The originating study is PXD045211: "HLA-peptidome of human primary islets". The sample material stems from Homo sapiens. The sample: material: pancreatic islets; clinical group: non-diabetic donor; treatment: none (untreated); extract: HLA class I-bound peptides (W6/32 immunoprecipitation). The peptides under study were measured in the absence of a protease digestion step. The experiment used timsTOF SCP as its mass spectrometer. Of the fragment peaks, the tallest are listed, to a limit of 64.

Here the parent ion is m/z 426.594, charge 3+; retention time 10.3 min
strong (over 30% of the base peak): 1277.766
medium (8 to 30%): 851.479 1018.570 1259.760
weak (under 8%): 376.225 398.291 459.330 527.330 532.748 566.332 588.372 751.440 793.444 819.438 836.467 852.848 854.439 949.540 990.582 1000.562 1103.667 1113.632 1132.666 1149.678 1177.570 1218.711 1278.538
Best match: RLKEYEKALK
Chance of being right: 0.99
Alternatives: none close
Mods: none; Molecular formula: C58H100N16O16; Theoretical neutral mass: 1276.7503 Da; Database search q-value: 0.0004; Observed mass: 1276.760 Da; Order not shown by the fragments: R1-K3, K7-A8
Ion assignments: p 1277.766, b8 1018.570, b4 527.330, y5 588.372, b9^2+ 566.332, b8-H2O 1000.562, b6 819.438, y6 751.440, b3 398.291, y6^2+ 376.225, a8 990.582, y4 459.330, b9-H2O 1113.632